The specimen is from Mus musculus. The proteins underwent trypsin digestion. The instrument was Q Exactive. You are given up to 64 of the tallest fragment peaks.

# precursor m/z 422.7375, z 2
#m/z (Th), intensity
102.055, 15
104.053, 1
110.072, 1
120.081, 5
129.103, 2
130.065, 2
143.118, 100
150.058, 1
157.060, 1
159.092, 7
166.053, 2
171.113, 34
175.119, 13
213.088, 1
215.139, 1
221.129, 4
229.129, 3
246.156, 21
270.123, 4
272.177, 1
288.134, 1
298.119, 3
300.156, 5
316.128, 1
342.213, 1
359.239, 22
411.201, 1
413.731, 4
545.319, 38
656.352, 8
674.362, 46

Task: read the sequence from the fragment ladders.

Taking the precursor at m/z 422.7375 with its charge of 2+, we get a neutral mass of 843.460 Da.

With water plus a proton (19.018) as the starting point, the y ladder from the C-terminus reads:
y1 175.119: +156.101 = R
y2 246.156: +71.037 = A
y3 359.239: +113.083 = L/I
y4 545.319: +186.080 = W
y5 674.362: +129.043 = E
The whole peptide (MH+) lies 170.11 above the last y ion, matching a gap that fits A + V, or G + L/I (order open)

b series from the N-terminal end, starting value H+ (1.007):
b2 171.113: +170.106 = a gap that fits A + V, or G + L/I (order open)
b3 300.156: +129.043 = E

Together the steps give [170.106]EWLAR, with each open stretch written as its mass. Any L could be I.

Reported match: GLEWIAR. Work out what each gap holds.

170.106: GL, 170.106 by calculation
The whole peptide comes to 843.460 Da, against 843.460 measured.

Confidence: 95%
Ion assignments: 175.12 y1; 246.16 y2; 359.24 y3; 545.32 y4; 674.36 y5; 171.11 b2; 300.16 b3; 229.13 y2-NH3; 342.21 y3-NH3; 656.35 y5-H2O; 143.12 a2; 413.73 p-H2O++; 288.13 internal EW-CO; 298.12 internal EW-H2O; 316.13 internal EW; 102.06 immonium E; 159.09 immonium W